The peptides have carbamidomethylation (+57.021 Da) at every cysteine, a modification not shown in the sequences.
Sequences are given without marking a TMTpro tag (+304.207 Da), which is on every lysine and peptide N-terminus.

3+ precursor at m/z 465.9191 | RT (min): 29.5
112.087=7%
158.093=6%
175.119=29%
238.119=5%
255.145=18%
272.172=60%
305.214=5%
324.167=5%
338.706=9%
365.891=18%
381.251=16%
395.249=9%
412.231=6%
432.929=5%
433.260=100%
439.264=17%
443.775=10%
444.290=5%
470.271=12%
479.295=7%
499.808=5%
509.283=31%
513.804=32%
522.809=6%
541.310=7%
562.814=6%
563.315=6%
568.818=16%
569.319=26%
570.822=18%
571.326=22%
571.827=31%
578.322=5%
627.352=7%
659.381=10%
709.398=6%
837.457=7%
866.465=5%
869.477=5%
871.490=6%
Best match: RQSLPAS[Phospho]PR (99%)
Elemental formula: C50[13C]7H100N17[15N]2O19P
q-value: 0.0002
Observed mass: 1394.735 Da
Residues whose order the peaks leave open: R1-S3
Ion assignments:
Imm-R-17 112.087
y1-17 158.093
y1 175.119
y2-17 255.145
y2 272.172
whole tag 305.214
b3^2 338.706
b4^2 395.249
y4-98 412.231
precursor-98^3 433.260
b5^2 443.775
b6^2 479.295
y5-98 509.283
b7-98^2 513.804
b3-17 659.381
y7-98 709.398
y8-98 837.457

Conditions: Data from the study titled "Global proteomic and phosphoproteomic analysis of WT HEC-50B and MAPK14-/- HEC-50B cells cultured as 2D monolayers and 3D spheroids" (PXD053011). Organism of origin: Homo sapiens. Sample conditions: strain: HEC-50B; material: cells; time: 12 days culture; extract: phosphopeptides (Fe-NTA enrichment); mixed conditions: wild type and MAPK14 knockout, 2D monolayer and 3D spheroid; fraction: 1. Protein cleavage by trypsin. Peptides were fragmented with HCD and the spectra were recorded on Orbitrap Exploris 480.